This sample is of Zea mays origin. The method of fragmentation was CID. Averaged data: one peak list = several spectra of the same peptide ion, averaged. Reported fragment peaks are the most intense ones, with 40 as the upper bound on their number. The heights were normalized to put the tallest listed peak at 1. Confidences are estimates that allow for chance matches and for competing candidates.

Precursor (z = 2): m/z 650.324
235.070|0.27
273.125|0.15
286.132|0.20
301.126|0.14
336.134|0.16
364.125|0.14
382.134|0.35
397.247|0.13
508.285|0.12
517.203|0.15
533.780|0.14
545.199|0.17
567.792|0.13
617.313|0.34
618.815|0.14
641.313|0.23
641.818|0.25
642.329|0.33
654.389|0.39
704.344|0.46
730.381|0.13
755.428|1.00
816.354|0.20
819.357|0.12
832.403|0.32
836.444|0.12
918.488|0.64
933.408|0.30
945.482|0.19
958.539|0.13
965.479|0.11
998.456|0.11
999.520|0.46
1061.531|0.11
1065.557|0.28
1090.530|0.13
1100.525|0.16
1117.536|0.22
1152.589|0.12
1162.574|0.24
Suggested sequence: M[Oxidation]SFYTGISIHK, 0.99
Elemental formula: C59H90N14O17S | Share of listed intensity explained: 52% | Bonds covered: 7 of 10 | Order taken from the database: G6-I7, I9-K11
Assignments: 397.247: y3 | 654.389: y6 | 755.428: y7 | 918.488: y8 | 1065.557: y9 | 1152.589: y10 | 235.070: b2 | 382.134: b3 | 545.199: b4 | 816.354: b7 | 567.792: y10-H2O 2+ | 364.125: b3-H2O | 998.456: b9-H2O | 517.203: a4 | 641.313: parent-H2O 2+ | 641.818: parent-H2O 2+ isotope | 642.329: parent-H2O 2+ 2nd isotope